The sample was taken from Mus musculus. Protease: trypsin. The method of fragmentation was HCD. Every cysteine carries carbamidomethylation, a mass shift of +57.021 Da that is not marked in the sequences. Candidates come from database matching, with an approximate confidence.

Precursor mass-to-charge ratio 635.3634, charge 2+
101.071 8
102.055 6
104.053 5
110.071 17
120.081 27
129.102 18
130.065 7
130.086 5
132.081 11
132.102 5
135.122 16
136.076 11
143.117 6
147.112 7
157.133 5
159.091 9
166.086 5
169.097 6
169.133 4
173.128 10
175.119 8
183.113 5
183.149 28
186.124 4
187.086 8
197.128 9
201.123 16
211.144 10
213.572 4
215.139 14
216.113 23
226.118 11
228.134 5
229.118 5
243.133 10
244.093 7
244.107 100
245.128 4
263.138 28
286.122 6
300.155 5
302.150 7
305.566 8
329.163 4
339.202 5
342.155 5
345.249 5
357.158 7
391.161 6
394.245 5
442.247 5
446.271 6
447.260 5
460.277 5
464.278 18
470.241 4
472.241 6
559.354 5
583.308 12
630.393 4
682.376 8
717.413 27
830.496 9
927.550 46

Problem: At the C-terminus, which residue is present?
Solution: Lysine (K).

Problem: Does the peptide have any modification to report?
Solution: Modifications to report: none.

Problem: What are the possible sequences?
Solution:
  GWVPIGSLDVVK, 99%

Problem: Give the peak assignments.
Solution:
- 129.102: y1-H2O+
- 130.086: y1-NH3+
- 147.112: y1+
- 159.091: immonium W
- 216.113: a2+
- 244.107: b2+
- 345.249: y3+
- 460.277: y4+
- 464.278: y9++
- 583.308: internal PIGSLD
- 717.413: y7+
- 830.496: y8+
- 927.550: y9+

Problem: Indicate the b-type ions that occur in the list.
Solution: b2.

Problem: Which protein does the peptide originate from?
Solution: Nebulin (Neb, A0A571BF58), residues 3147 to 3158.